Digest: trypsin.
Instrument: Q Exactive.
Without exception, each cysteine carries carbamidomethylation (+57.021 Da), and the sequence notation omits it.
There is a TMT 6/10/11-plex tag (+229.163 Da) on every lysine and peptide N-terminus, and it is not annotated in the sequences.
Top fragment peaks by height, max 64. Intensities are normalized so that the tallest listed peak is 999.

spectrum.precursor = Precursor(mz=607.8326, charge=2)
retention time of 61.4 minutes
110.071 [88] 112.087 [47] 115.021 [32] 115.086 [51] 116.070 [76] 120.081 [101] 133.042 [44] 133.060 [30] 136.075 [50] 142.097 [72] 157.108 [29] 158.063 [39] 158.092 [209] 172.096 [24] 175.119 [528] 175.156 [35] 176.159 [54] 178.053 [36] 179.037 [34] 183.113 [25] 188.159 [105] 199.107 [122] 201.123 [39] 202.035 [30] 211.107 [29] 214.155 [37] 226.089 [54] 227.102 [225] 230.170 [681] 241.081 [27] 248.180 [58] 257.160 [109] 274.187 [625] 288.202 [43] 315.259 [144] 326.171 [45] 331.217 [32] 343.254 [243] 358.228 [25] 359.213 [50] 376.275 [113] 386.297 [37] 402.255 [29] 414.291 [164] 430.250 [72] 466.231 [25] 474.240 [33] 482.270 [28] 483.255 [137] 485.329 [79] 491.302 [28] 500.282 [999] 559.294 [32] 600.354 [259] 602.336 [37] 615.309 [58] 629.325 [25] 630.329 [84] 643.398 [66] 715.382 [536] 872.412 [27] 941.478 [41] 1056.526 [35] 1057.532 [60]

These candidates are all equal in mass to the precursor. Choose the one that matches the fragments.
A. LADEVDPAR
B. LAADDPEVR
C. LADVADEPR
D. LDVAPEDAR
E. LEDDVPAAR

Pick B, LAADDPEVR. Matched b and y ions stand at 4 for A, 11 for B, 4 for C, 3 for D and 4 for E.

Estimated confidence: high
Fragment assignments: 500.282 [y4], 230.170 [cleaved tag], 274.187 [y2], 715.382 [b5], 175.119 [y1], 600.354 [b4], 343.254 [b1], 227.102 [internal-PE], 158.092 [y1-NH3], 414.291 [b2], 315.259 [a1], 483.255 [y4-NH3], 199.107 [internal-PE-CO], 257.160 [y2-NH3], 485.329 [b3], 615.309 [y5], 112.087 [imm. R-NH3], 326.171 [internal-PEV], 941.478 [b7], 386.297 [a2], 157.108 [y1-H2O], 482.270 [y4-H2O], 872.412 [y8]